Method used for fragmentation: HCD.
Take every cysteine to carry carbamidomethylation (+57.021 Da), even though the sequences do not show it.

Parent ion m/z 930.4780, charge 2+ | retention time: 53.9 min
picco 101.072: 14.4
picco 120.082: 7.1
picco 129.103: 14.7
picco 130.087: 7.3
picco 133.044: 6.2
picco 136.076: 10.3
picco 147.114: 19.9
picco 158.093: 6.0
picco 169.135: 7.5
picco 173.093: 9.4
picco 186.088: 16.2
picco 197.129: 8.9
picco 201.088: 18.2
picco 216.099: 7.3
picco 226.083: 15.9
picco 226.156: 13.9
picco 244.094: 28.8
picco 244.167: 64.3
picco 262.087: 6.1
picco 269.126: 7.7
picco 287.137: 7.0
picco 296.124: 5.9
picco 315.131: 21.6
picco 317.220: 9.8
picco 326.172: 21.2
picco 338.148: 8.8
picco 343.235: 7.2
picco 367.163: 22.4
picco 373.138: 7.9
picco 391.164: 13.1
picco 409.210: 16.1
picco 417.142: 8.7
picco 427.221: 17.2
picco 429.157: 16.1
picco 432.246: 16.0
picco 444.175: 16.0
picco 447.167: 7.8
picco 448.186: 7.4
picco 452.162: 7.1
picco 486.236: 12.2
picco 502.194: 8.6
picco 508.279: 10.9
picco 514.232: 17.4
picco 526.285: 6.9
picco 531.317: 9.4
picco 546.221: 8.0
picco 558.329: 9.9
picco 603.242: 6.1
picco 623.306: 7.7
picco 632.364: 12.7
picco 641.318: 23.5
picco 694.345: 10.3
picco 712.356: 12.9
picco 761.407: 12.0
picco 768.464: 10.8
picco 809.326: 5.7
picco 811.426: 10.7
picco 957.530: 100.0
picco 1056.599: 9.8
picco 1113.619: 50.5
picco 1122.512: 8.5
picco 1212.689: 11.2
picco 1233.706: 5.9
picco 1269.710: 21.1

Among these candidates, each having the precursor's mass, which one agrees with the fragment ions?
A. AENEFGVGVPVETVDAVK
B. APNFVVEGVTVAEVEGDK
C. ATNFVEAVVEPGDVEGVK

It's A: AENEFGVGVPVETVDAVK. Matched b and y ions per candidate: 14 for A, 1 for B and 5 for C.

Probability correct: 99%
Peak annotations: 957.530 [y9]; 1113.619 [y11]; 641.318 [int(PVETVD)]; 315.131 [b3]; 326.172 [int(PVE)]; 1269.710 [y13]; 147.114 [y1]; 201.088 [b2]; 427.221 [int(PVET)]; 444.175 [b4]; 432.246 [y4]; 129.103 [y1-H2O]; 391.164 [int(NEF)]; 632.364 [y6]; 761.407 [y7]; 1212.689 [y12]; 1056.599 [y10]; 317.220 [y3]; 531.317 [y5]; 173.093 [a2]; 373.138 [int(ENE)]; 448.186 [int(NEFG)]; 130.087 [y1-NH3]; 120.082 [imm F]; 287.137 [a3]